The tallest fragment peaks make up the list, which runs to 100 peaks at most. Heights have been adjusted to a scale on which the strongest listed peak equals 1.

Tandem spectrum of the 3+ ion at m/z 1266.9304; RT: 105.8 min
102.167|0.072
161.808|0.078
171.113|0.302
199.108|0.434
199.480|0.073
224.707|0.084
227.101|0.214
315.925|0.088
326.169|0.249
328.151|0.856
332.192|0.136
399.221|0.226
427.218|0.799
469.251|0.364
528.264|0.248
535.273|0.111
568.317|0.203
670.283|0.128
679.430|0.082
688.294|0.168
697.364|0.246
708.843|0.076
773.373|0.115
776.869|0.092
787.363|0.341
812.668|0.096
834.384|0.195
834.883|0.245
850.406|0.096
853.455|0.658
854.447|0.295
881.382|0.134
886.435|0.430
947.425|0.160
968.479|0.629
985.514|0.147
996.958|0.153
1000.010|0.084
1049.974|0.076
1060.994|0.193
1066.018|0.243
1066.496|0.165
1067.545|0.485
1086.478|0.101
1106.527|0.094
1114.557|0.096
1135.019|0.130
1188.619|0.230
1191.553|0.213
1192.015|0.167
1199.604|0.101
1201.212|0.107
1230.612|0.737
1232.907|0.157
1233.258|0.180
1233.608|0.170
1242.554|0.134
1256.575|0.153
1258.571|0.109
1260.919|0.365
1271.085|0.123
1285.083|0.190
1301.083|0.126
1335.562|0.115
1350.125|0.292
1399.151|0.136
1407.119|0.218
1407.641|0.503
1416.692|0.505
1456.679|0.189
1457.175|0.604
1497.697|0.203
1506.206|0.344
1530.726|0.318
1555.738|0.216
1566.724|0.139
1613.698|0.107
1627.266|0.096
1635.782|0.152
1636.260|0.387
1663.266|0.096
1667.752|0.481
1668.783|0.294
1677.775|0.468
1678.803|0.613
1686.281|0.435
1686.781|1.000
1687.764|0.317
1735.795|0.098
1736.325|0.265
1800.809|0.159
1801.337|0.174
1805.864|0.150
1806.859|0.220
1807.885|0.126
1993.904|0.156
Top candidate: TPEVTC(cam)VVVDVSHEDPEVQFNWYVDGVEVHNAK via the M+1 peak (0.75); TPEVTC(cam)VVVDVSHEDPEVQFN(deam)WYVDGVEVHNAK (0.10)
Deamidation and a 13C precursor both add about 1 Da.
Protein match: Immunoglobulin heavy constant gamma 2 (IGHG2, P01859)
Protein positions: 135-167
Observed mass: 3797.769 Da (M+1 peak)
Fragment assignments (top candidate):
* 332.192 = y3
* 469.251 = y4
* 568.317 = y5
* 697.364 = y6
* 853.455 = y8
* 968.479 = y9
* 1067.545 = y10
* 1230.612 = y11
* 1416.692 = y12
* 708.843 = y12(2+)
* 1530.726 = y13
* 1677.775 = y14
* 1805.864 = y15
* 1066.018 = y18(2+)
* 1256.575 = y21(2+)
* 1407.119 = y24(2+)
* 1456.679 = y25(2+)
* 1506.206 = y26(2+)
* 1555.738 = y27(2+)
* 1635.782 = y28(2+)
* 1686.281 = y29(2+)
* 1735.795 = y30(2+)
* 1232.907 = y32(3+)
* 199.108 = b2
* 328.151 = b3
* 427.218 = b4
* 528.264 = b5
* 688.294 = b6
* 787.363 = b7
* 886.435 = b8
* 985.514 = b9
* 1199.604 = b11
* 776.869 = b14(2+)
* 1667.752 = b15
* 834.384 = b15(2+)
* 947.425 = b17(2+)
* 996.958 = b18(2+)
* 1060.994 = b19(2+)
* 1191.553 = b21(2+)
* 1497.697 = y26-NH3(2+)
* 1627.266 = y28-NH3(2+)
* 670.283 = b6-H2O
* 171.113 = a2
* 399.221 = a4
* 1260.919 = parent-NH3(3+)
* 227.101 = internal PE
* 326.169 = internal PEV
* 834.883 = b15(2+) M+1
* 1457.175 = y25(2+) M+1
* 1686.781 = y29(2+) M+1
* 1806.859 = y15 M+1

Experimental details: Biological source: Homo sapiens. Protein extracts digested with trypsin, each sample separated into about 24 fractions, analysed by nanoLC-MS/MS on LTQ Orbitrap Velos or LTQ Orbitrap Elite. Digestion of the proteins employed trypsin. MS/MS fragmentation: HCD.